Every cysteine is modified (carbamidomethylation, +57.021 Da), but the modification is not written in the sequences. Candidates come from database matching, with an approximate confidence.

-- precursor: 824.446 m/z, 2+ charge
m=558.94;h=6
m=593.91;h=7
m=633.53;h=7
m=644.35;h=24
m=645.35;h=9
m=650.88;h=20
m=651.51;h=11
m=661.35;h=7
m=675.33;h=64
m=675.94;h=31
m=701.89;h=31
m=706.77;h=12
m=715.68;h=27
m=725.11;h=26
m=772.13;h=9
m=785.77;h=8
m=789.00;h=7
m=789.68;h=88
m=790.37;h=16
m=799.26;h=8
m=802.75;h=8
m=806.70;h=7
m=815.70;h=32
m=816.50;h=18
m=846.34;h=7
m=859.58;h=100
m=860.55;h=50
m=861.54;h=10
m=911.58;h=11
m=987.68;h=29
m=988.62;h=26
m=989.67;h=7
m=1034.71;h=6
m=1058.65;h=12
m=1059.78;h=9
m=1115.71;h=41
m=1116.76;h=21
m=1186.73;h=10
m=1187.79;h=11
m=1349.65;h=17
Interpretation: AFENAGAKPEIVVFR [99%]
Calculated mass: 1646.8780 Da
Matched intensity: 48%
Bond coverage: 9 of 14
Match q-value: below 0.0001
Neutral mass: 1646.877 Da
Stretches of unproven order: P9-E10, I11-R15
Peak identities: 633.53 is y5 | 859.58 is y7 +PE | 987.68 is y8 +K | 1058.65 is y9 +A | 1115.71 is y10 +G | 1186.73 is y11 +A | 593.91 is y11²⁺ | 650.88 is y12²⁺ +N | 715.68 is y13²⁺ +E | 789.00 is y14²⁺ +F | 661.35 is b7 | 644.35 is b7-NH3 | 815.70 is p-H2O²⁺ | 645.35 is b7-NH3 M+1 | 860.55 is y7 M+1 | 1059.78 is y9 M+1 | 1116.76 is y10 M+1

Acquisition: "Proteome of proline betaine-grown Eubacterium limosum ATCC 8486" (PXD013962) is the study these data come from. The analysed material came from Eubacterium limosum. Sample details: strain: ATCC 8486; material: cells; medium: defined medium with 50 mM proline betaine; treatment: growth substrate proline betaine. Digestion enzyme: trypsin. Instrument used: Orbitrap Fusion. Fragments were measured at unit resolution, so match them within 0.5 m/z.